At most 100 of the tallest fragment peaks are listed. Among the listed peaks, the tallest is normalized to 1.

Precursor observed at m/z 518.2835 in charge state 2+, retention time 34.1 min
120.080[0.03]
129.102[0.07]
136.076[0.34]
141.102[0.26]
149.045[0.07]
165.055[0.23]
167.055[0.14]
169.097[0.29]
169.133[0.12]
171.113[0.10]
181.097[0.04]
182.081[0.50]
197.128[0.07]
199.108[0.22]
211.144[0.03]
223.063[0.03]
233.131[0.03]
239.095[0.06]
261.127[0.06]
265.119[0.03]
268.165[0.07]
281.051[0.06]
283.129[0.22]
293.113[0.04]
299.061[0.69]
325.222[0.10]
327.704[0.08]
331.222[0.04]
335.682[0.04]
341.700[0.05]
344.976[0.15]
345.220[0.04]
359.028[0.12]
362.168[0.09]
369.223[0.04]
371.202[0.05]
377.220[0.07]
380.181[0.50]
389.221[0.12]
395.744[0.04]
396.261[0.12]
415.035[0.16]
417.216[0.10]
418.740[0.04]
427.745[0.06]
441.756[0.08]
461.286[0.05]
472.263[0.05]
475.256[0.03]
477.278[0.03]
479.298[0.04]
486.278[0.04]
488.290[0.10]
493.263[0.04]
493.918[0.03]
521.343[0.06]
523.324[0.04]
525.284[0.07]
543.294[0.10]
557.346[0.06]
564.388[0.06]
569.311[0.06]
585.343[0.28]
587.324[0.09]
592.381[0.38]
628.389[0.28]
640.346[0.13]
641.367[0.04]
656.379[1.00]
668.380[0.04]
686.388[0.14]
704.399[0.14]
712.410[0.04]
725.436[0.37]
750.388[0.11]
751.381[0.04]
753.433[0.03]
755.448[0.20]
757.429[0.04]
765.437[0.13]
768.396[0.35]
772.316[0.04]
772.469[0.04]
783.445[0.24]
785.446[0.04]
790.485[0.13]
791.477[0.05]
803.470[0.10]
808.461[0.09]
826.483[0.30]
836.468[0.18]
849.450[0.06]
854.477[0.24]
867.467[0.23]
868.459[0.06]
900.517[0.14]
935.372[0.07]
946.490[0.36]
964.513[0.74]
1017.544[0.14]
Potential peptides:
1. APVKM[+15.9949]LPTY (99%)
Molecular formula: C48H78N10O13S | Monoisotopic mass: 1034.5471 Da | Precursor error: +5.2 ppm | Bond coverage: 8 of 8 | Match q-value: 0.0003
Labelled peaks:
656.38	b6
964.51	y8
380.18	y3
182.08	y1
592.38	b6-CH4SO
725.44	a7
768.40	y6
136.08	immonium Y
826.48	a8
169.10	b2
628.39	a6
585.34	PVKM[+15.9949]L internal
141.10	a2
854.48	b8
867.47	y7
199.11	PT internal
283.13	y2
836.47	b8-H2O
900.52	y8-CH4SO
704.40	y6-CH4SO
790.49	b8-CH4SO
169.13	PV-CO internal
396.26	b4
389.22	KM[+15.9949]L internal
750.39	y6-H2O
488.29	VKM[+15.9949]L internal
325.22	PVK internal
543.29	b5
803.47	y7-CH4SO
171.11	PT-CO internal
362.17	y3-H2O
377.22	b7++
197.13	PV internal
268.17	b3
525.28	b5-H2O
427.75	b8++
849.45	y7-H2O
261.13	M[+15.9949]L internal
418.74	b8-H2O++
486.28	precursor-CH4SO++
181.10	PT-H2O internal
479.30	b5-CH4SO
493.26	y4
265.12	y2-H2O
475.26	y4-H2O
211.14	LP internal
753.43	b7
233.13	M[+15.9949]L-CO internal

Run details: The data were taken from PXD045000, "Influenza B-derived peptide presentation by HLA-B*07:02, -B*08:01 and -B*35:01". The biological material was derived from Homo sapiens. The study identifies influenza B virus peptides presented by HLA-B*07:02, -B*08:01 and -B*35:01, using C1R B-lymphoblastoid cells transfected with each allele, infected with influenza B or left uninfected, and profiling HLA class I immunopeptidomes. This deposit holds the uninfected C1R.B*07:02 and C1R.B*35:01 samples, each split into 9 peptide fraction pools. Recorded for this sample: strain: C1R.B*35:01; material: B-lymphoblastoid cells; genotype: transfected with HLA-B*35:01; treatment: uninfected; extract: HLA class I peptides immunopurified with W6/32 antibody; fraction: pool 8. Note that the peptides were measured with no protease digestion. Note that the instrument was Q Exactive.